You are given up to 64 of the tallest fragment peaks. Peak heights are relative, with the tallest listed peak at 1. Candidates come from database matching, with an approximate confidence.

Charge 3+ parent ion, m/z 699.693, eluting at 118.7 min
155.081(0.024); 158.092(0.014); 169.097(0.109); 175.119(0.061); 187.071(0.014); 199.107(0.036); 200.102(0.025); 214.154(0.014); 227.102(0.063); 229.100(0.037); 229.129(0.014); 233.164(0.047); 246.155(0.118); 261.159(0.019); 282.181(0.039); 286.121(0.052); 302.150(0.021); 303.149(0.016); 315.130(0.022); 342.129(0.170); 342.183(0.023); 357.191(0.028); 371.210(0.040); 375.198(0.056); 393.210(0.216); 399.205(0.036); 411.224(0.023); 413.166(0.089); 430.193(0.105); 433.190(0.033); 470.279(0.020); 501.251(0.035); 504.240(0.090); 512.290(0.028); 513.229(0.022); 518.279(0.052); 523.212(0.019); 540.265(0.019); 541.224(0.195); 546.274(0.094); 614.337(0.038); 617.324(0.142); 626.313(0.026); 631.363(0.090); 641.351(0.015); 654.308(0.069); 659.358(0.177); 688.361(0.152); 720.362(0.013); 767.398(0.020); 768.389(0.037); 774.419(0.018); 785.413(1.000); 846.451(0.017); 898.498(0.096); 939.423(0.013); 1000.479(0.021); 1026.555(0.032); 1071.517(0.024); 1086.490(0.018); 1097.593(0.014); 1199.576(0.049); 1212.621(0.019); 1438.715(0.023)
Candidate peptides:
1) LFGPMIPEDAQLPAIEEAR 0.99
Mods: none | Intensity explained: 90% | Backbone bonds with an ion: 14 of 18 | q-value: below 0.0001 | Taxon: Ruegeria pomeroyi | Stretches of unproven order: L1-F2, G3-M5, P7-E8
Fragment matches: 175.119 = y1, 246.155 = y2, 375.198 = y3, 504.240 = y4, 617.324 = y5, 688.361 = y6, 785.413 = y7, 393.210 = y7 2+, 898.498 = y8, 1026.555 = y9, 1097.593 = y10, 1212.621 = y11, 1438.715 = y13, 261.159 = b2, 546.274 = b5, 659.358 = b6, 1000.479 = b9, 1071.517 = b10, 1199.576 = b11, 158.092 = y1-NH3, 229.129 = y2-NH3, 357.191 = y3-H2O, 767.398 = y7-H2O, 768.389 = y7-NH3, 641.351 = b6-H2O, 233.164 = a2, 518.279 = a5, 631.363 = a6, 155.081 = internal-GP, 169.097 = internal-PA, 187.071 = internal-DA, 199.107 = internal-PE-CO, 200.102 = internal-AQ, 227.102 = internal-PE, 229.100 = internal-PM, 282.181 = internal-LPA, 286.121 = internal-GPM, 302.150 = internal-FGP, 315.130 = internal-DAQ, 342.129 = internal-PED, 342.183 = internal-PMI, 399.205 = internal-GPMI, 411.224 = internal-PAIE, 413.166 = internal-PEDA, 433.190 = internal-FGPM, 540.265 = internal-PAIEE, 541.224 = internal-PEDAQ, 654.308 = internal-PEDAQL

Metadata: The study's record names Alteromonas macleodii and Ruegeria pomeroyi DSS-3. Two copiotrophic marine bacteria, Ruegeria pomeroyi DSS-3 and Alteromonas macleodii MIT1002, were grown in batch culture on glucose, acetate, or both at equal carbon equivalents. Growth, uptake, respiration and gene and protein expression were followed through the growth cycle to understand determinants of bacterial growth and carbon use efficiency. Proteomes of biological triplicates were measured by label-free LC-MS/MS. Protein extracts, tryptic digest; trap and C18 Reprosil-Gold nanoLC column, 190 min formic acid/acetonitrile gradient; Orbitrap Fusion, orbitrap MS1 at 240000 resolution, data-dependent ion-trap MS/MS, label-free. The sample: strain: DSS-3; material: cells; medium: acetate. The proteins had been digested by trypsin. Mass spectrometer: Orbitrap Fusion.